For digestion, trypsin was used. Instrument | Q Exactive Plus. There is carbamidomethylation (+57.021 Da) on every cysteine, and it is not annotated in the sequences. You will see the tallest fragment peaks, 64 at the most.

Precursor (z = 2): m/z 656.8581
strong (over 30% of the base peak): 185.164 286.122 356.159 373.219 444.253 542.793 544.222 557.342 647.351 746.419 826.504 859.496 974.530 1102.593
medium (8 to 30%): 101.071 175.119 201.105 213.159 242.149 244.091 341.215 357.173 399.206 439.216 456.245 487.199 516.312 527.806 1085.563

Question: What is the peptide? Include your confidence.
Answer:
1) (-17.03)-QFPMGLVLAPTR [0.99]

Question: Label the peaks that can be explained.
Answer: 101.071 [imm Q] | 175.119 [y1] | 286.122 [int. PMG] | 356.159 [b3] | 373.219 [y3] | 399.206 [int. PMGL] | 444.253 [y4] | 487.199 [b4] | 527.806 [y10 2+] | 544.222 [b5] | 557.342 [y5] | 826.504 [y8]

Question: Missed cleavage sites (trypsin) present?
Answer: Missed cleavages: none.

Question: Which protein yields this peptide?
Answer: RNA helicase (NEZAVI_LOCUS8454, A0A9P0HBF6), residues 293 to 304.

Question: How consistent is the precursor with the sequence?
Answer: Theory gives m/z 656.8577; the error is then +0.5 ppm.